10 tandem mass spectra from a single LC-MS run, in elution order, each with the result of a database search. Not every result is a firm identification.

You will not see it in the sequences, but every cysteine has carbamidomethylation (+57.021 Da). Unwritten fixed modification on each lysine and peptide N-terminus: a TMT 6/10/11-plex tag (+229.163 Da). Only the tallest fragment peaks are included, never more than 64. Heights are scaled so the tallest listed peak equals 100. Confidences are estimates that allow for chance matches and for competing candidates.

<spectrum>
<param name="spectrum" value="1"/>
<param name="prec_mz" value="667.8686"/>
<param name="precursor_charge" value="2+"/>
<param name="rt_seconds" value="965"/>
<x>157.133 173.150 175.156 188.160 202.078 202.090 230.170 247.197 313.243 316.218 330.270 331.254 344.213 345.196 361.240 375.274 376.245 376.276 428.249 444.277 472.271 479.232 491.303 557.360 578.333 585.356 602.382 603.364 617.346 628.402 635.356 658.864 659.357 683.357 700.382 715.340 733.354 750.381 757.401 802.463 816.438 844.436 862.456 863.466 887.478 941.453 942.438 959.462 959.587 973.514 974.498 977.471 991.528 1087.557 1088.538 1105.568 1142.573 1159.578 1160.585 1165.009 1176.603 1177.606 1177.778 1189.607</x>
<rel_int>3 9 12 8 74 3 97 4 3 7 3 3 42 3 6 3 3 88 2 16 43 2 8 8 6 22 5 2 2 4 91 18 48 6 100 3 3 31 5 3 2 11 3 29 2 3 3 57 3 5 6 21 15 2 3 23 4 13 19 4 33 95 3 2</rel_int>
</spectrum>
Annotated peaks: 376.28 y1 +K | 491.30 y2 +D | 578.33 y3 +S | 635.36 y4 +G | 750.38 y5 +D | 863.47 y6 +L | 991.53 y7 +Q | 344.21 b1 +N | 472.27 b2 +Q | 585.36 b3 +L | 700.38 b4 +D | 757.40 b5 +G | 844.44 b6 +S | 959.46 b7 +D | 617.35 y4-H2O | 733.35 y5-NH3 | 973.51 y7-H2O | 974.50 y7-NH3 | 683.36 b4-NH3 | 941.45 b7-H2O | 942.44 b7-NH3 | 316.22 a1 | 444.28 a2 | 557.36 a3 | 816.44 a6 | 658.86 precursor-H2O++ | 659.36 precursor-NH3++ | 230.17 tag ion
Proposed peptide: NQLDGSDK 99%
Chemical formula: C50[13C]8H97N13[15N]2O20
Calculated monoisotopic mass: 1333.7243 Da
Share of listed intensity explained: 67%

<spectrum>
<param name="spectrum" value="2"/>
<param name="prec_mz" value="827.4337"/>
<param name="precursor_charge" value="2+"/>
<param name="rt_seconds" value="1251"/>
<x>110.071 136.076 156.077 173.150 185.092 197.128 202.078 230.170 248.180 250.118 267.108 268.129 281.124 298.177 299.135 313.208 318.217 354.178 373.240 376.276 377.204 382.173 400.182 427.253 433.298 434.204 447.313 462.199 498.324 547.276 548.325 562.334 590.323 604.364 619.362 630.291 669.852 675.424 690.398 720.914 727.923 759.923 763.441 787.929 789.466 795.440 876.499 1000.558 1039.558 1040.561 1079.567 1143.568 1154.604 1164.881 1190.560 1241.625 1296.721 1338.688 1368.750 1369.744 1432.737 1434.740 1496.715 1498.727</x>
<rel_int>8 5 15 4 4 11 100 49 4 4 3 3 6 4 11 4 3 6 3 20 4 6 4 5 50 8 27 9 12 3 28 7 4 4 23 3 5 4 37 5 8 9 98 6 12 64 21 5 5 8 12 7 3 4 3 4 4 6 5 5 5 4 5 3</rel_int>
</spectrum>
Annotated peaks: 376.28 y1 +K | 447.31 y2 +A | 562.33 y3 +D | 675.42 y4 +L | 789.47 y5 +N | 377.20 b1 +M[Oxidation] | 590.32 b3 +NV | 1000.56 y7-CH4SO | 427.25 b2-CH4SO | 1143.57 b8-CH4SO | 795.44 precursor-CH4SO++ | 230.17 tag ion
Proposed peptide: M[Oxidation]NVM[Oxidation]QNLDAK 90%
Chemical formula: C63[13C]8H122N16[15N]2O22S2
Calculated monoisotopic mass: 1652.8632 Da
Share of listed intensity explained: 25%

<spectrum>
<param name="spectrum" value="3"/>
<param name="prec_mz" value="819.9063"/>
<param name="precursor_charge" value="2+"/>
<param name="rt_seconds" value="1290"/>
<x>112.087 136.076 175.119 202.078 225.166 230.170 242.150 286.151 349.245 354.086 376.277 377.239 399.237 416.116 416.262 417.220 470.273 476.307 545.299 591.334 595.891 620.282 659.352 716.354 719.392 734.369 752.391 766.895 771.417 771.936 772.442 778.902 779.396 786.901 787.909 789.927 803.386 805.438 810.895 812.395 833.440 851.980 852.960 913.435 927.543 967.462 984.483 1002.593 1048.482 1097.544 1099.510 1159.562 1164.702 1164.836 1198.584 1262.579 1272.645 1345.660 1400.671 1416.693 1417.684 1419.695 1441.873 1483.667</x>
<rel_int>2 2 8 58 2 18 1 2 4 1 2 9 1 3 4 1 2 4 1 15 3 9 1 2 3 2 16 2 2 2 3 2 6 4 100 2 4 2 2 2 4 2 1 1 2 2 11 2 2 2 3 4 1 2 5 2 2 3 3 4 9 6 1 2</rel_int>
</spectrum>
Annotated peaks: 175.12 y1 +R | 416.26 y3 +IQ | 545.30 y4 +E | 659.35 y5 +N | 1048.48 y8 +QNM[Oxidation] | 1262.58 y10 +VD | 377.24 b1 +F | 476.31 b2 +V | 591.33 b3 +D | 719.39 b4 +Q | 833.44 b5 +N | 286.15 y2-NH3 | 399.24 y3-NH3 | 984.48 y8-CH4SO | 1099.51 y9-CH4SO | 1198.58 y10-CH4SO | 1159.56 b8-CH4SO | 1272.65 b9-CH4SO | 349.25 a1 | 805.44 a5 | 787.91 precursor-CH4SO++ | 112.09 immonium R-NH3 | 230.17 tag ion
Proposed peptide: FVDQNM[Oxidation]NEIQR 99%
Chemical formula: C66[13C]4H112N19[15N]O23S
Calculated monoisotopic mass: 1637.8034 Da
Share of listed intensity explained: 54%

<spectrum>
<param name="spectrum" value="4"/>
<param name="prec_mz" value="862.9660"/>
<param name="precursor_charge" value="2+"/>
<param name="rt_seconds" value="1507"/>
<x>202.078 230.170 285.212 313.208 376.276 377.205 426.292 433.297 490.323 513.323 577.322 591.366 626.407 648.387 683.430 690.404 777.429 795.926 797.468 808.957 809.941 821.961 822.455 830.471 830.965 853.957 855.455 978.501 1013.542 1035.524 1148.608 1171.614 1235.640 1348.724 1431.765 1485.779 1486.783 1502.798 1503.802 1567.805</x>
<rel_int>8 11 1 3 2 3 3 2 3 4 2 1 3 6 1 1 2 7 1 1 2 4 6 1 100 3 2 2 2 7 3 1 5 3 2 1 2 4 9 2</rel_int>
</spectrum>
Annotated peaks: 376.28 y1 +K | 433.30 y2 +G | 490.32 y3 +G | 591.37 y4 +T | 648.39 y5 +G | 777.43 y6 +E | 978.50 y8 +NS | 1035.52 y9 +G | 1148.61 y10 +L | 1235.64 y11 +S | 1348.72 y12 +L | 377.21 b1 +M[Oxidation] | 577.32 b3 +LS | 690.40 b4 +L | 426.29 b2-CH4SO | 513.32 b3-CH4SO | 626.41 b4-CH4SO | 683.43 b5-CH4SO | 797.47 b6-CH4SO | 1013.54 b8-CH4SO | 1171.61 b10-CH4SO | 830.97 precursor-CH4SO++ | 853.96 precursor-H2O++ | 230.17 tag ion
Proposed peptide: M[Oxidation]LSLGNSEGTGGK 99%
Chemical formula: C66[13C]8H127N17[15N]2O25S
Calculated monoisotopic mass: 1723.9180 Da
Share of listed intensity explained: 75%

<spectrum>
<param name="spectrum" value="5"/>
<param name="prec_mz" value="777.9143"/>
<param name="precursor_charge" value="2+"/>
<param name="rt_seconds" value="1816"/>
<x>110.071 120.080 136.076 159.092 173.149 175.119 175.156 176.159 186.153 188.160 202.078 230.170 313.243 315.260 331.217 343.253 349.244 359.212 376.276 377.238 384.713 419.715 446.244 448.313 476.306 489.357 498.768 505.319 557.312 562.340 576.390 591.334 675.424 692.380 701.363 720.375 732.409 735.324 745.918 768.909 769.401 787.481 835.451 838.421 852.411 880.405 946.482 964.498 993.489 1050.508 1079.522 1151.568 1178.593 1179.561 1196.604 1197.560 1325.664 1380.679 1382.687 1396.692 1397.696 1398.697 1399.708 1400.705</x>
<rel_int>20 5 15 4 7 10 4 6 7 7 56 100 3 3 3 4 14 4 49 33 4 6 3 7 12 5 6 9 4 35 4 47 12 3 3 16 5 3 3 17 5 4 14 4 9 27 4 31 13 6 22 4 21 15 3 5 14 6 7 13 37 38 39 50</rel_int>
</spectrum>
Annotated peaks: 376.28 y1 +K | 505.32 y2 +E | 562.34 y3 +G | 675.42 y4 +I | 835.45 y5 +C | 964.50 y6 +E | 1079.52 y7 +D | 1178.59 y8 +V | 377.24 b1 +F | 476.31 b2 +V | 591.33 b3 +D | 720.38 b4 +E | 880.41 b5 +C | 993.49 b6 +I | 1050.51 b7 +G | 1179.56 b8 +E | 946.48 y6-H2O | 349.24 a1 | 448.31 a2 | 692.38 a4 | 852.41 a5 | 1151.57 a8 | 768.91 precursor-H2O++ | 769.40 precursor-NH3++ | 120.08 immonium F | 230.17 tag ion
Proposed peptide: FVDECIGEK 99%
Chemical formula: C63[13C]8H113N13[15N]2O21S
Calculated monoisotopic mass: 1553.8165 Da
Share of listed intensity explained: 56%

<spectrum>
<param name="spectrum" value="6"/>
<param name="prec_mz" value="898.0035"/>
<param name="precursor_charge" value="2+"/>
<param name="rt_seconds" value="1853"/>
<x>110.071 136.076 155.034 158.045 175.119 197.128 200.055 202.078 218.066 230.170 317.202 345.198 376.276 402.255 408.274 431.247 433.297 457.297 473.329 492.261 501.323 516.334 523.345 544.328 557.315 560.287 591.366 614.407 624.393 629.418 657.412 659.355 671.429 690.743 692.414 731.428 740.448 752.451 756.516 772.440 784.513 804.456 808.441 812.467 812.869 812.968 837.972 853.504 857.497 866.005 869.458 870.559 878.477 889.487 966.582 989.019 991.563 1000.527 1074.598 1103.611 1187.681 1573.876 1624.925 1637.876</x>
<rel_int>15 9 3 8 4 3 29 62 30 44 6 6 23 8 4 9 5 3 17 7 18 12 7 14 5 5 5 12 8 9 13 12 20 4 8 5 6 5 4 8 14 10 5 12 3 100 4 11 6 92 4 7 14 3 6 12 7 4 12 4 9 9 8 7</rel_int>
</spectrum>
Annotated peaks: 376.28 y1 +K | 433.30 y2 +G | 591.37 y4 +GT | 692.41 y5 +T | 878.48 y7 +GE | 991.56 y8 +I | 317.20 b1 +S | 431.25 b2 +N | 544.33 b3 +I | 657.41 b4 +I | 804.46 b5 +M[Oxidation] | 1074.60 y9-CH4SO | 1187.68 y10-CH4SO | 740.45 b5-CH4SO | 516.33 a3 | 629.42 a4 | 866.01 precursor-CH4SO++ | 889.49 precursor-NH3++ | 230.17 tag ion
Proposed peptide: SNIIM[Oxidation]IGETGTGK 99%
Chemical formula: C71[13C]8H137N17[15N]2O25S
Calculated monoisotopic mass: 1793.9963 Da
Share of listed intensity explained: 36%

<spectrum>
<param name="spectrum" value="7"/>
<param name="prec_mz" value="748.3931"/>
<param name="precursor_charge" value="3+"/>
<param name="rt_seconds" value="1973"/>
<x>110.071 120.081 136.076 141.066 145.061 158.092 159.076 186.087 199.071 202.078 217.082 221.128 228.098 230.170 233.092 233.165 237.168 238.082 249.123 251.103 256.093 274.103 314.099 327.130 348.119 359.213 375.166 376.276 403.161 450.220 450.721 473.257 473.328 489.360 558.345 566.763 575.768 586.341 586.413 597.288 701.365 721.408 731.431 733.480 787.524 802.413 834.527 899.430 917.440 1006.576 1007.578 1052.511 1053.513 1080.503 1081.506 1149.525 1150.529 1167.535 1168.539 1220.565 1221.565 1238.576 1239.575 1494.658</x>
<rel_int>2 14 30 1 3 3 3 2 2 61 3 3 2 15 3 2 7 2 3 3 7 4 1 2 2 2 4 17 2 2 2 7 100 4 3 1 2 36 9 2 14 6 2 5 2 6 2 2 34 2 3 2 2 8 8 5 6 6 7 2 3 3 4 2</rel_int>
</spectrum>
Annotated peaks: 376.28 y1 +K | 473.33 y2 +P | 237.17 y2++ | 586.41 y3 +L | 733.48 y4 +F | 834.53 y5 +T | 359.21 b1 +E | 473.26 b2 +N | 586.34 b3 +I | 701.37 b4 +D | 802.41 b5 +T | 917.44 b6 +D | 1080.50 b7 +Y | 1167.54 b8 +S | 1238.58 b9 +A | 899.43 b6-H2O | 1149.53 b8-H2O | 1220.57 b9-H2O | 558.35 a3 | 1052.51 a7 | 141.07 internal SA-H2O | 158.09 internal AN-CO | 159.08 internal SA | 186.09 internal AN | 199.07 internal DT-H2O | 217.08 internal DT | 221.13 internal TF-CO | 233.09 internal YS-H2O | 249.12 internal TF | 251.10 internal YS | 120.08 immonium F | 136.08 immonium Y | 230.17 tag ion | 1053.51 a7 13C | 1081.51 b7 13C | 1150.53 b8-H2O 13C | 1168.54 b8 13C | 1221.57 b9-H2O 13C | 1239.58 b9 13C
Proposed peptide: ENIDTDYSANGTFLPK 50% / ENIDTDYSANGTFIPK 50%
These differ only by I and L, which have the same mass.

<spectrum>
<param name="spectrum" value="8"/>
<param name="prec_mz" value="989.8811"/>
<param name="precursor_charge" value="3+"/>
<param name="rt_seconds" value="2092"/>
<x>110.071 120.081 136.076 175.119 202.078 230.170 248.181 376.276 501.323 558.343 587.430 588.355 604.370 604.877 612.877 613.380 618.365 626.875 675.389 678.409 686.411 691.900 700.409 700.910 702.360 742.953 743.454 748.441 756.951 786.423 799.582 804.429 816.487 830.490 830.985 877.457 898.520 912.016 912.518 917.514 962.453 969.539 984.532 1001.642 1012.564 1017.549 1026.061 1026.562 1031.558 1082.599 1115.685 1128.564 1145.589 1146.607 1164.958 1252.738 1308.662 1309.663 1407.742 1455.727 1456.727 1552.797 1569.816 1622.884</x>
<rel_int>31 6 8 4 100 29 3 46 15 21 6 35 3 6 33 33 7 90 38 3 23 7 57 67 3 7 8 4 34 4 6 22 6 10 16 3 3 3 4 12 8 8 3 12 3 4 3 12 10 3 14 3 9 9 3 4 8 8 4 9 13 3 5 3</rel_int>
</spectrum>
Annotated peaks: 376.28 y1 +K | 588.36 y3 +PD | 675.39 y4 +S | 804.43 y5 +E | 917.51 y6 +L | 1031.56 y7 +N | 1145.59 y8 +N | 1308.66 y9 +Y | 1455.73 y10 +F | 587.43 b1 +K | 799.58 b3 +LV | 1001.64 b5 +SD | 501.32 b5++ | 1115.69 b6 +N | 558.34 b6++ | 1252.74 b7 +H | 626.88 b7++ | 700.41 b8++ +F | 756.95 b9++ +I | 830.49 b10++ +F | 912.02 b11++ +Y | 1026.06 b13++ +NN | 1082.60 b14++ +L | 786.42 y5-H2O | 1128.56 y8-NH3 | 618.37 b7-NH3++ | 691.90 b8-NH3++ | 748.44 b9-NH3++ | 1017.55 b13-NH3++ | 110.07 immonium H | 120.08 immonium F | 136.08 immonium Y | 230.17 tag ion | 700.91 b8++ 13C | 830.99 b10++ 13C | 912.52 b11++ 13C | 1309.66 y9 13C | 1456.73 y10 13C
Proposed peptide: KLVSDNHFIFYNNLESPDK 99%
Chemical formula: C128[13C]12H214N29[15N]3O38
Calculated monoisotopic mass: 2966.6110 Da
Share of listed intensity explained: 69%

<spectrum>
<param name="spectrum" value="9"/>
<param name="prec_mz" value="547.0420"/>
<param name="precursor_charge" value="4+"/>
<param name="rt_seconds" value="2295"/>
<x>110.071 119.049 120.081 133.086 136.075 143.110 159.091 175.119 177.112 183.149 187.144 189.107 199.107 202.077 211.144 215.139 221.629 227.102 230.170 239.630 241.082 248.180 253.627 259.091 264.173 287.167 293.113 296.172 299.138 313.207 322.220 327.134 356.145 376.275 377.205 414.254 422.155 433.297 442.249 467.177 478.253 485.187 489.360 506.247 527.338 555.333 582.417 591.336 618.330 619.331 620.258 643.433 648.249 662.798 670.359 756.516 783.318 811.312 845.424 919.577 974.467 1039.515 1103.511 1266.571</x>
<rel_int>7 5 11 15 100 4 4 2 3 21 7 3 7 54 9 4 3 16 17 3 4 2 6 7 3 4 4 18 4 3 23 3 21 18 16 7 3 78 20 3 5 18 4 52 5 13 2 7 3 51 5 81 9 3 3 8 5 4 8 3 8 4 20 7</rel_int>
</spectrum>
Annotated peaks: 376.28 y1 +K | 433.30 y2 +G | 643.43 y4 +PI | 322.22 y4++ | 756.52 y5 +L | 919.58 y6 +Y | 377.21 b1 +M[Oxidation] | 506.25 b2 +E | 619.33 b3 +I | 845.42 b5 +PE | 974.47 b6 +E | 1103.51 b7 +E | 1266.57 b8 +Y | 442.25 b2-CH4SO | 555.33 b3-CH4SO | 1039.52 b7-CH4SO | 478.25 a2 | 591.34 a3 | 183.15 internal IP-CO | 199.11 internal PE-CO | 211.14 internal IP | 227.10 internal PE | 241.08 internal EE-H2O | 259.09 internal EE | 293.11 internal EY | 299.14 internal YY-CO | 327.13 internal YY | 356.15 internal PEE | 422.16 internal EEY | 485.19 internal PEEE | 648.25 internal PEEEY | 811.31 internal PEEEYY | 136.08 immonium Y | 230.17 tag ion
Proposed peptide: M[Oxidation]EIPEEEYYLPIGK 99%
Chemical formula: C95[13C]8H159N17[15N]2O30S
Calculated monoisotopic mass: 2184.1430 Da
Share of listed intensity explained: 77%

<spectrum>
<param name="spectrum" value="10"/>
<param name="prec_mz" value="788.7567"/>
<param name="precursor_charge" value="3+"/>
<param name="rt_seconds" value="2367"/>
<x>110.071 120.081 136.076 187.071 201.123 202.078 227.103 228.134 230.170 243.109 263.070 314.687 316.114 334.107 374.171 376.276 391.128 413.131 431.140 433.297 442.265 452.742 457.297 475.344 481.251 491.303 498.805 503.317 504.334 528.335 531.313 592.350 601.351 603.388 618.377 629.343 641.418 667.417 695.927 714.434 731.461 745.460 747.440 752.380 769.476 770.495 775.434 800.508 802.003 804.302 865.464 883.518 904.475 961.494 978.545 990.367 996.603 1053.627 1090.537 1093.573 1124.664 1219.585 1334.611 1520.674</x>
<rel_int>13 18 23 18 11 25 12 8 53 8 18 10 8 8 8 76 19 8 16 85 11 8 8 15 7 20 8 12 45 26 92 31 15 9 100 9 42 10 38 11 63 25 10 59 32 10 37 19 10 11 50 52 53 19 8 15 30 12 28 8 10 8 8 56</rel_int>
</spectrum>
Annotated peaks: 376.28 y1 +K | 491.30 y2 +D | 592.35 y3 +T | 752.38 y4 +C | 865.46 y5 +L | 978.55 y6 +I | 1093.57 y7 +D | 457.30 b2 +LN | 528.34 b3 +A | 641.42 b4 +I | 769.48 b5 +Q | 883.52 b6 +N | 996.60 b7 +I | 1053.63 b8 +G | 1124.66 b9 +A | 334.11 internal AM[Oxidation]D | 391.13 internal GAM[Oxidation]D | 230.17 tag ion
Proposed peptide: LNAIQNIGAM[Oxidation]DILCTDK 99%
Chemical formula: C95[13C]8H176N24[15N]2O32S2
Calculated monoisotopic mass: 2363.2594 Da
Share of listed intensity explained: 34%

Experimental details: The sample derives from Chryseobacterium sp. P567. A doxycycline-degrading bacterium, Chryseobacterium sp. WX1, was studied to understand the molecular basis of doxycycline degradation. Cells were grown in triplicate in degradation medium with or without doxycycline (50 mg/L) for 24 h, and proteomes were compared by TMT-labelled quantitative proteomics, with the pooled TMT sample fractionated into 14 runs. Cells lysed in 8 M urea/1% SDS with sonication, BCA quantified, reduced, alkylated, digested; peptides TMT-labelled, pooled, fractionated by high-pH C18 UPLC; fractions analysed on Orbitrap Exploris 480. Sample conditions: strain: WX1; material: cells; time: 24 h; medium: doxycycline degradation medium. Enzyme: trypsin. Acquired on Orbitrap Exploris 480 with HCD.